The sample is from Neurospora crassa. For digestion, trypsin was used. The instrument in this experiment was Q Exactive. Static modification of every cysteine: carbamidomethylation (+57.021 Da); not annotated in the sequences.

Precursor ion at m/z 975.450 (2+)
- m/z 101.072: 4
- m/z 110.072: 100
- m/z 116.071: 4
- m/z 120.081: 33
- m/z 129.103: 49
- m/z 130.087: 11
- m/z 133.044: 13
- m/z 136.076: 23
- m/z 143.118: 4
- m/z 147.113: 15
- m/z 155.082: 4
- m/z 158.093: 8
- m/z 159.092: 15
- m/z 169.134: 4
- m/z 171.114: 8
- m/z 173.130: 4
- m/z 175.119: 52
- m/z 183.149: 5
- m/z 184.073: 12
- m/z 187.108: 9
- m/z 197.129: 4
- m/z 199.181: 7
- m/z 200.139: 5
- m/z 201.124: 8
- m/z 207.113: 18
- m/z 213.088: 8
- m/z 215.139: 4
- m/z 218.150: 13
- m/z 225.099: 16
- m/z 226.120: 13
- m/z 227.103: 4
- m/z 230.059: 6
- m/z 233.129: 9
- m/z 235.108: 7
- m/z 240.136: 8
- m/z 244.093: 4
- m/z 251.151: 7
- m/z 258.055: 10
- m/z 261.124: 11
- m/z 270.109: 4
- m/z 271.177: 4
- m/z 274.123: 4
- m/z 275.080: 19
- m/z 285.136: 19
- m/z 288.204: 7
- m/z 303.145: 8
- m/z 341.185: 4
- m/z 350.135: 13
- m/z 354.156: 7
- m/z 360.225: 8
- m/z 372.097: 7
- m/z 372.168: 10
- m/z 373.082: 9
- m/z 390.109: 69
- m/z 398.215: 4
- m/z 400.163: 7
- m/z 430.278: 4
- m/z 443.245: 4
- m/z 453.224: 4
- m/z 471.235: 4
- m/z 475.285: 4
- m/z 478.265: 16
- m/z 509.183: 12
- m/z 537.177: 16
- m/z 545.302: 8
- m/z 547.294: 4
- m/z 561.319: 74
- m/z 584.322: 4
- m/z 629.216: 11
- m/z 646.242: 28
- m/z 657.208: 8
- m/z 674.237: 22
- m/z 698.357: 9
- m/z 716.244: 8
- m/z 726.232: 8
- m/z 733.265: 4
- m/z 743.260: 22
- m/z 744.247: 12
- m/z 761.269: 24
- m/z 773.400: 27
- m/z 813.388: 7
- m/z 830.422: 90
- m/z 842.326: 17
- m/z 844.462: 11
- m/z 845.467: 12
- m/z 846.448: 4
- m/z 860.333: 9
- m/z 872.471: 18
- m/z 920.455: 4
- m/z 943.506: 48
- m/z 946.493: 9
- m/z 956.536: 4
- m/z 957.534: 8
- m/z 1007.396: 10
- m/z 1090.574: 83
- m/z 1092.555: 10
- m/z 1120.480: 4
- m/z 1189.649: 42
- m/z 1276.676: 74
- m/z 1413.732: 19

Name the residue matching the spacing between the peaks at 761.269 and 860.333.
Spacing 99.064 -> valine (V), residue mass 99.068.

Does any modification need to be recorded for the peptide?
No, none to report.

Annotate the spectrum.
y1 +R: 175.119
y2 +L: 288.204
y4 +AA: 430.278
y5 +M: 561.319
y7 +PD: 773.400
y8 +G: 830.422
y9 +L: 943.506
y10 +F: 1090.574
y11 +V: 1189.649
y12 +S: 1276.676
y13 +H: 1413.732
b2 +CN: 275.080
b3 +D: 390.109
b4 +F: 537.177
b5 +H: 674.237
b6 +S: 761.269
b7 +V: 860.333
y1-NH3: 158.093
y2-NH3: 271.177
y8-NH3: 813.388
b2-NH3: 258.055
b3-H2O: 372.097
b3-NH3: 373.082
b5-NH3: 657.208
b6-H2O: 743.260
b6-NH3: 744.247
b7-H2O: 842.326
a1: 133.044
a4: 509.183
a5: 646.242
internal-LG-CO: 143.118
internal-GP: 155.082
internal-LG: 171.114
internal-SV: 187.108
internal-PD: 213.088
internal-HS: 225.099
internal-GPD: 270.109
internal-MAA: 274.123
internal-FH: 285.136
internal-FHS-H2O: 354.156
internal-FHS: 372.168
internal-DFH: 400.163
internal-FHSV: 471.235
H immonium: 110.072
F immonium: 120.081

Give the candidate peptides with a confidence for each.
1. CNDFHSVFLGPDMAALR, probability 0.99

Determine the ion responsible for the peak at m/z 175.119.
It is y1 at m/z 175.119: the last residue (R), charge 1+.